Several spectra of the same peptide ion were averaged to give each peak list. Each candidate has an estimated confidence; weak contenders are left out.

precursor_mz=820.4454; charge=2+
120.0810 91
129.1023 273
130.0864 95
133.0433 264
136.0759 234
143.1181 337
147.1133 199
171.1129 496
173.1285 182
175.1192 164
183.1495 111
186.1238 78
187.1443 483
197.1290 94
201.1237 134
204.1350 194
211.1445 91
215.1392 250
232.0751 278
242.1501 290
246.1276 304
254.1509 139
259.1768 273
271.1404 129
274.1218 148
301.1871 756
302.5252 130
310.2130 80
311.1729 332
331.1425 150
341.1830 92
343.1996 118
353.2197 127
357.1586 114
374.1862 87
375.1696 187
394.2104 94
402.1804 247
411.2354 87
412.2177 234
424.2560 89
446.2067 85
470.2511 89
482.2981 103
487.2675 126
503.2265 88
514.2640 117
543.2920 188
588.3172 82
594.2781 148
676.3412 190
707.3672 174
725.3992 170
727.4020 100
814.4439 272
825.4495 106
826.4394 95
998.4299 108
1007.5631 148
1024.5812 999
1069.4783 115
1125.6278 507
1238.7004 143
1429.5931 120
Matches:
  GLAC[Carbamidomethyl]ITPISALNQPGK - 0.99
Modified residues: carbamidomethylation on C4
Formula: C71H122N20O22S
Calculated monoisotopic mass: 1638.8763 Da
Matched intensity: 69%
Backbone bonds with an ion: 11 of 15
Peak assignments:
ion	m/z
y1-18	129.1023
y1-17	130.0864
imm C(cam)	133.0433
a2	143.1181
y1	147.1133
b2	171.1129
int. IS-28	173.1285
int. PI-28	183.1495
y2-18	186.1238
int. IT-28	187.1443
int. IT-18	197.1290
int. IS	201.1237
y2	204.1350
int. PI	211.1445
int. IT	215.1392
int. AC[Carbamidomethyl]	232.0751
b3	242.1501
int. C[Carbamidomethyl]I-28	246.1276
int. C[Carbamidomethyl]I	274.1218
y3	301.1871
int. C[Carbamidomethyl]IT-18	357.1586
a4	374.1862
int. C[Carbamidomethyl]IT	375.1696
b4	402.1804
y4-18	411.2354
y4-17	412.2177
int. AC[Carbamidomethyl]IT	446.2067
int. PISAL	482.2981
y5	543.2920
y7	727.4020
y8	814.4439
b8	826.4394
y10-17	1007.5631
y10	1024.5812
y11	1125.6278
y12	1238.7004

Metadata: Biological source: Escherichia coli. Peptide fragmentation: HCD.